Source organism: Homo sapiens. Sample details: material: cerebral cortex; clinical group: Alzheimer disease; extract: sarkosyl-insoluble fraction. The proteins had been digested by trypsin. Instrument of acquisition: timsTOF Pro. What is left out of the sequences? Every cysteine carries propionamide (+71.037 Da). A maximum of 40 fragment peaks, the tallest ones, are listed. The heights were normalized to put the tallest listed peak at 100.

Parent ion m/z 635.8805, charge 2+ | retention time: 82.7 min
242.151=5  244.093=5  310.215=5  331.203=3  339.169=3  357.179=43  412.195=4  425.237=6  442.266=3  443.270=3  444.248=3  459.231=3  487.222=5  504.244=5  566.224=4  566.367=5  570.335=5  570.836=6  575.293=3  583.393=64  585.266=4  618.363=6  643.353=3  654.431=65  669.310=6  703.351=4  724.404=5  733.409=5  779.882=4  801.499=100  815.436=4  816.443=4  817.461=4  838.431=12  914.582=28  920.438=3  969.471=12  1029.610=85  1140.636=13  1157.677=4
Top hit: LQDLFAPLVVR, 0.99
Calculated mass: 1269.7445 Da | Intensity explained: 79% | Cleavages seen: 6 of 10 | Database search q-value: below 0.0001 | Source protein: Calcium-dependent secretion activator 1 (CADPS, Q9ULU8) | Protein positions: 973-983 | Species: Homo sapiens | Neutral mass: 1269.746 Da | Specificity: one end was not made by the enzyme | Residues the ladder does not order: P7-R11
Annotation:
mz,ion
801.499,y7
1029.610,y9
654.431,y6
583.393,y5
357.179,b3
914.582,y8
1140.636,y10-NH3
570.836,y10-H2O²⁺ iso1
504.244,int. QDLF
244.093,int. QD
570.335,y10-H2O²⁺
566.367,y5-NH3
310.215,int. PLV
242.151,b2
1157.677,y10
339.169,b3-H2O